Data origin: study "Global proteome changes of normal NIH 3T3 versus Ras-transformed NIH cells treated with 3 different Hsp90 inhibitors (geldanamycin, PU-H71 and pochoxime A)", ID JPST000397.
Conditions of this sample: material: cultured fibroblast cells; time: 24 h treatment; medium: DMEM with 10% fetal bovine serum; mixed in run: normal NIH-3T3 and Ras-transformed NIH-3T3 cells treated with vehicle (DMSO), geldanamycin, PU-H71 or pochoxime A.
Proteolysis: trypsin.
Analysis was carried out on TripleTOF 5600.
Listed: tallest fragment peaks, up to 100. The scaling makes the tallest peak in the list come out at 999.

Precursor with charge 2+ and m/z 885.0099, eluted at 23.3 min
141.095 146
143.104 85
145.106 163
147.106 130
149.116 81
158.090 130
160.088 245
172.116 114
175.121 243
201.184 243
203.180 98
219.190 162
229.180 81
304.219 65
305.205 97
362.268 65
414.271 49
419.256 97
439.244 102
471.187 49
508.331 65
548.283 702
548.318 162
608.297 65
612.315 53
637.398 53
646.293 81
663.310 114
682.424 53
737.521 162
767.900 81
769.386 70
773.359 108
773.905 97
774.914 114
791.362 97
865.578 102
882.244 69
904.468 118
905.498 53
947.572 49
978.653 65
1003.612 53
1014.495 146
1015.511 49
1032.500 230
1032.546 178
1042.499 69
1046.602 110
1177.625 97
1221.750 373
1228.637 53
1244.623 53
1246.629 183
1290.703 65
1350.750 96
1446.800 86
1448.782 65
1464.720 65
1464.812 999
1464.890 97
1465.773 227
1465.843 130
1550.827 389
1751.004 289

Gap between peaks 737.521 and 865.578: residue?
The gap is 128.057, which matches glutamine (Q), residue mass 128.059.

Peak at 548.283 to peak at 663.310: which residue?
The gap equals 115.027 and corresponds to aspartate (D), which has a residue mass of 115.027.

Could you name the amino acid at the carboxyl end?
R = arginine.

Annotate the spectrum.
158.09	y1-NH3
175.12	y1
548.28	y4
646.29	y5-NH3
663.31	y5
737.52	b1
773.36	y6-H2O
791.36	y6
865.58	b2
904.47	y7
978.65	b3
1014.50	y8-H2O
1032.50	y8
1221.75	b5
1464.81	b7-NH3

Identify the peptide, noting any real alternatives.
(itraq8)-K(itraq8)QLQDEMLR
Estimated probability: 99%

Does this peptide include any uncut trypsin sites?
1 left uncut: after K1.

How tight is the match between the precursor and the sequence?
The calculated m/z comes out at 885.0136, for an error of -4.2 ppm.